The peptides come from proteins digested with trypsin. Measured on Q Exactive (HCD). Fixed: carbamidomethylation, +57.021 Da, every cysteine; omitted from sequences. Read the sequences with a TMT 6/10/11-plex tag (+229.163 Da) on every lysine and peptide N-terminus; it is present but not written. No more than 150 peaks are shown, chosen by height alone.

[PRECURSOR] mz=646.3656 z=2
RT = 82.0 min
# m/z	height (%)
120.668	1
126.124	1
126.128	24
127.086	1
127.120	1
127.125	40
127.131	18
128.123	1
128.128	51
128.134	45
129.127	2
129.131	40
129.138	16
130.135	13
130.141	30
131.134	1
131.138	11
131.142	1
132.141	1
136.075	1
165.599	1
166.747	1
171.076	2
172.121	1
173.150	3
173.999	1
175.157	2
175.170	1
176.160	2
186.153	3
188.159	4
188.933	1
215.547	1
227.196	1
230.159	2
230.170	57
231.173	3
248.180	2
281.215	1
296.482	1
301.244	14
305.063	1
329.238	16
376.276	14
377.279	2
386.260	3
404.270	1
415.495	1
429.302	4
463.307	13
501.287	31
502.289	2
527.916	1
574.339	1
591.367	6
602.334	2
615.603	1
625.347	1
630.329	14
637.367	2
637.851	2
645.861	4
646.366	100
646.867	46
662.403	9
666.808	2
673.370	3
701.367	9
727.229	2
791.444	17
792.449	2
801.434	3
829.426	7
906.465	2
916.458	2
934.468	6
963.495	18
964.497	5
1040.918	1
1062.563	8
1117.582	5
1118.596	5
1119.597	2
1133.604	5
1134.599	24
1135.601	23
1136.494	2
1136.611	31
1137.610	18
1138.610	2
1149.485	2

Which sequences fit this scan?
VGDEAQSK
Match confidence: almost certain, 99%
Other candidates: none

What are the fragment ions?
reporter ion 126.124; reporter ion 126.128; reporter ion 127.120; reporter ion 127.125; reporter ion 127.131; reporter ion 128.123; reporter ion 128.128; reporter ion 128.134; reporter ion 129.127; reporter ion 129.131; reporter ion 129.138; reporter ion 130.135; reporter ion 130.141; reporter ion 131.134; reporter ion 131.138; reporter ion 131.142; reporter ion 13C 132.141; tag ion 230.170; tag ion 13C 231.173; a1+ 301.244; b1+ 329.238; y1+ 376.276; y1+ 13C 377.279; b2+ 386.260; y2+ 463.307; b3+ 501.287; b3+ 13C 502.289; y3-NH3+ 574.339; y3+ 591.367; a4+ 602.334; b4+ 630.329; parent-H2O++ 637.367; parent-NH3++ 637.851; parent++ 646.366; parent++ 13C 646.867; y4+ 662.403; a5+ 673.370; b5+ 701.367; y5+ 791.444; y5+ 13C 792.449; a6+ 801.434; b6+ 829.426; y6+ 906.465; b7+ 916.458; y7+ 963.495; y7+ 13C 964.497

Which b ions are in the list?
b1, b2, b3, b4, b5, b6 and b7.